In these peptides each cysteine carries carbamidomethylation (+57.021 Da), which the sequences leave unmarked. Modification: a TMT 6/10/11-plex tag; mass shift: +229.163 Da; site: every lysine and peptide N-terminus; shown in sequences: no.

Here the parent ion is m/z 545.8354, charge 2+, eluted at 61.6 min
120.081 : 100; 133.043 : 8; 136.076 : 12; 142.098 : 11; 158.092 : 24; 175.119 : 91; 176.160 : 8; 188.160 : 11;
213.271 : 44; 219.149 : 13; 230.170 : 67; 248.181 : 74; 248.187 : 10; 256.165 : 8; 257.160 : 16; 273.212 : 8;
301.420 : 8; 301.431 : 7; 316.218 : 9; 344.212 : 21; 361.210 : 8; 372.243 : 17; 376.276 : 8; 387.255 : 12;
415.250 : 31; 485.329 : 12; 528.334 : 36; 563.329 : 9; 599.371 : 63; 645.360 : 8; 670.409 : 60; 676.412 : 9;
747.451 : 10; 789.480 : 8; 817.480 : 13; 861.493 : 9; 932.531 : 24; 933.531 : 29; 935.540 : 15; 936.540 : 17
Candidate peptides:
1) NALAAFVR (99%)
Elemental formula: C47[13C]4H84N13[15N]O12; Calculated monoisotopic mass: 1089.6498 Da; Precursor error: +5.9 ppm; Bond coverage: 7 of 7; Protein: Dihydroxyacetone phosphate acyltransferase (Gnpat, P98192); Location: 628-635; Neutral mass: 1089.656 Da; Order taken from the database: none
Interpreted peaks: 120.081: Imm-F; 175.119: y1; 230.170: whole tag; 599.371: b4; 670.409: b5; 528.334: b3; 415.250: b2; 158.092: y1-NH3; 344.212: b1; 257.160: y2-NH3; 817.480: b6; 387.255: a2; 747.451: y7; 676.412: y6; 316.218: a1; 563.329: y5; 789.480: a6; 256.165: internal ALA

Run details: Sample from Mus musculus. Sample details: run type: fraction series; material: hippocampus; time: 12 months of age; extract: RIPA-insoluble fraction (8 M urea, 2% SDS); tmt mix: wild type and N40K transgenic; fraction: 28. Proteins were digested with trypsin. Fragment spectra were generated by HCD and measured on Q Exactive HF.